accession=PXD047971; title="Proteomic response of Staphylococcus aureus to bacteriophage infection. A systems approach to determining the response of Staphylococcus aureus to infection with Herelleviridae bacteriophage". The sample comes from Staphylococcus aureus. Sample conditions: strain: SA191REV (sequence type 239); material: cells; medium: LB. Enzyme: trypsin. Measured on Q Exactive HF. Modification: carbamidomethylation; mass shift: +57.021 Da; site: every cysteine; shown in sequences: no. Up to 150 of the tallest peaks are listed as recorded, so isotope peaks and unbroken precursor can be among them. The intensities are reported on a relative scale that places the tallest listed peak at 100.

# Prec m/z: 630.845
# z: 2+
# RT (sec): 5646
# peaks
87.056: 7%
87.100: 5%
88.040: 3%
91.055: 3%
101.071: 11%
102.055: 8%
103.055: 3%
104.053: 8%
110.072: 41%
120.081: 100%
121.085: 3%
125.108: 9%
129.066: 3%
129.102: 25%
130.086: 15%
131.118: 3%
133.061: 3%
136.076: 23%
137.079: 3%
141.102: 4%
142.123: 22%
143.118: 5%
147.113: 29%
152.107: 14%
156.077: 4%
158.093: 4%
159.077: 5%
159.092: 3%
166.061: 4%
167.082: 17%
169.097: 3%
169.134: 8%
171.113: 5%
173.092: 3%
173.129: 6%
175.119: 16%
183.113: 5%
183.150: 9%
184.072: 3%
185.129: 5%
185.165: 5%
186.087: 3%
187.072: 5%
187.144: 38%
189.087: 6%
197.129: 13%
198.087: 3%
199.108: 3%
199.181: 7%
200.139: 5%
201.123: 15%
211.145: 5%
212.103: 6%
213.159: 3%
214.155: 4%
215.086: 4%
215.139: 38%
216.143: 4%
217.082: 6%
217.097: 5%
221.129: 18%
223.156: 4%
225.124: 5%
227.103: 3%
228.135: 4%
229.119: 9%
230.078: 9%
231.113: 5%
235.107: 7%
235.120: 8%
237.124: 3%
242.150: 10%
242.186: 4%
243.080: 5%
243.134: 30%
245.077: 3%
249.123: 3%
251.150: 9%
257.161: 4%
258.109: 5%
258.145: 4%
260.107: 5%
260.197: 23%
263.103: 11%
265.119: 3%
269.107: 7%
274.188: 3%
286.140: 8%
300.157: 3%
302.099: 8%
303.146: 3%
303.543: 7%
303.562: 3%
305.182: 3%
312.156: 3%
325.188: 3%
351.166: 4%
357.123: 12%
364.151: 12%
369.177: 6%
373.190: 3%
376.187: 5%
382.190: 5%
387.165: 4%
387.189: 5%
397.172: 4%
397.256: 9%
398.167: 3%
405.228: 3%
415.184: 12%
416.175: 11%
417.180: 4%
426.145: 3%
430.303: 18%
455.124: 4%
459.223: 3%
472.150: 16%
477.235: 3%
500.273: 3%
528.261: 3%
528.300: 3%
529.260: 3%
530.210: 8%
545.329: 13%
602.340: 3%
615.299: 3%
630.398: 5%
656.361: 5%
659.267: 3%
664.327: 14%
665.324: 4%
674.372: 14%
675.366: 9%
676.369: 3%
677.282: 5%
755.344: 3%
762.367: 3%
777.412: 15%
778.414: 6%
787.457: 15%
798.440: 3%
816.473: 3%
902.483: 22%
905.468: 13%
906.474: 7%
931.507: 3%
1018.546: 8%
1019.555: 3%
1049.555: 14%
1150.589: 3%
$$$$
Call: LEIQIMQMVR (0.90)
Modifications: none; Chemical formula: C54H97N15O15S2; Calculated monoisotopic mass: 1259.6730 Da; Intensity explained: 16%; Bonds covered: 7 of 9; Protein match: Arginine--tRNA ligase (argS, Q932F6); Order not fixed by the main ion series: L1-E2, M6-Q7
Assigned peaks: 101.071 imm(Q) | 102.055 imm(E) | 104.053 imm(M) | 158.093 y1-NH3 | 175.119 y1 | 215.139 a2 | 216.143 a2 13C | 225.124 b2-H2O | 243.134 b2 | 257.161 y2-NH3 | 274.188 y2 | 405.228 y3 | 664.327 y5 | 777.412 y6 | 778.414 y6 13C | 905.468 y7 | 906.474 y7 13C | 1018.546 y8 | 1019.555 y8 13C